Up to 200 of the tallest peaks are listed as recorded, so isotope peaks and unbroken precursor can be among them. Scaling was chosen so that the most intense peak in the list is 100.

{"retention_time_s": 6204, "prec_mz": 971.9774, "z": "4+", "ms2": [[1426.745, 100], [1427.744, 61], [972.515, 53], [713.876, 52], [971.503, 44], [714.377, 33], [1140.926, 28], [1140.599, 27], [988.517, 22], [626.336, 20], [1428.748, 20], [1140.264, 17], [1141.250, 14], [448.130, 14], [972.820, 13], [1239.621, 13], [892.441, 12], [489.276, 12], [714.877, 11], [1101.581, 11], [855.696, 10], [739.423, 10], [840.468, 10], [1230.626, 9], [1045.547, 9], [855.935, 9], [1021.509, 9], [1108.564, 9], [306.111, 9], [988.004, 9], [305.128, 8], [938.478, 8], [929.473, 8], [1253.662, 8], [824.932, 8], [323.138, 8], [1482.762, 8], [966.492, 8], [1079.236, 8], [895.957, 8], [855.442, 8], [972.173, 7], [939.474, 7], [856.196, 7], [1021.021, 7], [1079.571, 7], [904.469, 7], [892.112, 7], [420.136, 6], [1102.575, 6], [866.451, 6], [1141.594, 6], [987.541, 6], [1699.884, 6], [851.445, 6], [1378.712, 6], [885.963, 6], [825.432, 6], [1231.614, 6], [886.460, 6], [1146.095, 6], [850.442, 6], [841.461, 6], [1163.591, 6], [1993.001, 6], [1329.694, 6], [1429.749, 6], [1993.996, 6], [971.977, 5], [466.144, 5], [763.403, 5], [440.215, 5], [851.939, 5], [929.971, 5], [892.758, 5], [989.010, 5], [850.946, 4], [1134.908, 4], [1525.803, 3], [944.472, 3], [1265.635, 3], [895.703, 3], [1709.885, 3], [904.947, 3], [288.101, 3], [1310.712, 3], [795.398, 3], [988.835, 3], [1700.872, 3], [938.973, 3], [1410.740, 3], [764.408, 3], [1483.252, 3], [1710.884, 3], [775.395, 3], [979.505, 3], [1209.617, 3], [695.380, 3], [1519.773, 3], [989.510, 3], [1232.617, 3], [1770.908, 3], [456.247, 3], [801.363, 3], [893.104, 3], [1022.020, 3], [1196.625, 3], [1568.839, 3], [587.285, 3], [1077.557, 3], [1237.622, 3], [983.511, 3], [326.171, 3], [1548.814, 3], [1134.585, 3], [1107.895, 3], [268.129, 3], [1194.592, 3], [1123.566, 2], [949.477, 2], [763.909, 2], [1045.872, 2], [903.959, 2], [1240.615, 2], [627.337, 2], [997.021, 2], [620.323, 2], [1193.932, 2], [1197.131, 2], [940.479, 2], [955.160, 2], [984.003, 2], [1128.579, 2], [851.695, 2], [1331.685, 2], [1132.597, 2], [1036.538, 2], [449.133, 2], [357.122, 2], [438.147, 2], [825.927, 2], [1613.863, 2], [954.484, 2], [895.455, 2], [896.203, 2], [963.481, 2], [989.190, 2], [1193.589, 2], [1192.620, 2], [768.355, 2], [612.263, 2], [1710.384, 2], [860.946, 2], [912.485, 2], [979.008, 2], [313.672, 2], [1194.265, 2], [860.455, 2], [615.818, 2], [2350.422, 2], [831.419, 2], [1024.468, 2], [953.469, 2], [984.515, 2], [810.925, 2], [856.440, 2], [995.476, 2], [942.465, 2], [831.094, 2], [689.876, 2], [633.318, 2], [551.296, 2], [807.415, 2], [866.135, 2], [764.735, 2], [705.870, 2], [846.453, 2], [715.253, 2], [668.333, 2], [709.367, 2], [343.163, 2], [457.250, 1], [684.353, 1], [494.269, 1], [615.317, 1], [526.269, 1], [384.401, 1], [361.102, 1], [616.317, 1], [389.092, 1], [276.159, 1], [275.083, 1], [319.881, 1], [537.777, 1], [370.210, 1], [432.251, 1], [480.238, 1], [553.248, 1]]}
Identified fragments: 432.25: y(4) | 489.28: y(5) | 626.34: y(6) | 313.67: y(6)^2+ | 739.42: y(7) | 370.21: y(7)^2+ | 840.47: y(8) | 987.54: y(9) | 494.27: y(9)^2+ | 1101.58: y(10) | 551.30: y(10)^2+ | 1230.63: y(11) | 615.82: y(11)^2+ | 1329.69: y(12) | 1426.75: y(13) | 713.88: y(13)^2+ | 1525.80: y(14) | 763.40: y(14)^2+ | 1699.88: y(16) | 850.44: y(16)^2+ | 1770.91: y(17) | 885.96: y(17)^2+ | 1021.02: y(20)^2+ | 1077.56: y(21)^2+ | 1146.10: y(22)^2+ | 1196.63: y(23)^2+ | 988.52: y(28)^3+ | 1107.90: y(32)^3+ | 1709.89: y(33)^2+ | 1140.26: y(33)^3+ | 1193.59: y(34)^3+ | 895.46: y(34)^4+ | 306.11: b(3) | 466.14: b(4) | 983.51: y(19)-H2O^2+ | 288.10: b(3)-H2O | 448.13: b(4)-H2O | 438.15: a(4) | 326.17: PVE internal | 343.16: VEN internal | 440.22: PVEN internal | 456.25: PSTGL internal | 587.29: PVENF internal | 449.13: b(4)-H2O iso1 | 457.25: PSTGL internal iso1 | 616.32: y(11)^2+ iso1 | 627.34: y(6) iso1 | 714.38: y(13)^2+ iso1 | 714.88: y(13)^2+ iso2 | 763.91: y(14)^2+ iso1 | 764.41: y(14)^2+ iso2 | 850.95: y(16)^2+ iso1 | 851.45: y(16)^2+ iso2 | 886.46: y(17)^2+ iso1 | 895.70: y(34)^4+ iso1 | 895.96: y(34)^4+ iso2 | 896.20: y(34)^4+ iso3 | 1140.60: y(33)^3+ iso1 | 1140.93: y(33)^3+ iso2 | 1193.93: y(34)^3+ iso1 | 1194.27: y(34)^3+ iso2 | 1194.59: y(34)^3+ iso3 | 1197.13: y(23)^2+ iso1 | 1427.74: y(13) iso1 | 1428.75: y(13) iso2 | 1429.75: y(13) iso3 | 1700.87: y(16) iso1 | 1710.38: y(33)^2+ iso1 | 1710.88: y(33)^2+ iso2
Possible peptides:
* SMSC[Carbamidomethyl]PSTGLTEDILTHIGNVASSVPVENFTIHGGLSR selected as M+1 90%
Explained intensity: 51%; Protein: 2-oxoglutarate dehydrogenase complex component E1 (OGDH, Q02218); Taxon: Homo sapiens

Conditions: Organism: Homo sapiens. The sample: material: lung tissue; clinical group: lung adenocarcinoma tumor; method: nanoLC-MS/MS, Q Exactive Plus, data-dependent, label-free. Digestion of the proteins employed trypsin. Tandem mass spectra were obtained by HCD.